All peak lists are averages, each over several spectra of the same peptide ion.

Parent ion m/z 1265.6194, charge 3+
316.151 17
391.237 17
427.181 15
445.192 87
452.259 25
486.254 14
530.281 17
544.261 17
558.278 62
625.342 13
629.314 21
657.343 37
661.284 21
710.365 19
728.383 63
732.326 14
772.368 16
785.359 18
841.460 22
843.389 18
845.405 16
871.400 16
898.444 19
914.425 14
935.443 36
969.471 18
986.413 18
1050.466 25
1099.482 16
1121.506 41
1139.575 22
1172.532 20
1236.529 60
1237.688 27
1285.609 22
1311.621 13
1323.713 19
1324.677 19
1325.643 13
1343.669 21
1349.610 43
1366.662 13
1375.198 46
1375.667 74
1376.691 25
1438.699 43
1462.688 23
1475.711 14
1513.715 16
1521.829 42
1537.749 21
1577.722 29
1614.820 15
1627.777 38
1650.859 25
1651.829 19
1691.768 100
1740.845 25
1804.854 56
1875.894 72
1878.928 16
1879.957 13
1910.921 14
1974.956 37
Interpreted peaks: 452.259 (y4+), 661.284 (b6+), 710.365 (b7-CH4SO+), 785.359 (y7+), 845.405 (b8+), 898.444 (y8+), 914.425 (b9-H2O+), 969.471 (y9+), 1139.575 (y11+), 1324.677 (y13+), 1343.669 (y25-CH4SO++), 1366.662 (y25-H2O++), 1375.667 (y25++), 1438.699 (y14+), 1475.711 (y27++), 1537.749 (y15+), 1650.859 (y16+), 1878.928 (y18+), 1879.957 (y18+ M+1)
Ranked matches:
* AAIEEM[+15.9949]LASLPAEWC[+57.0215]N[+0.9840]IDILVNNAGLALGM[+15.9949]EPAHK: very likely, 85%
* something unlisted: long shot, 15%
Chemical formula: C165H264N42O54S3 | Backbone bonds with an ion: 13 of 34 | Protein: NADP-dependent 3-hydroxy acid dehydrogenase YdfG (ydfG, P39831) | Position in protein: 59-93

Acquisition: In terms of species, the sample is from Escherichia coli. Fragmentation was done with HCD.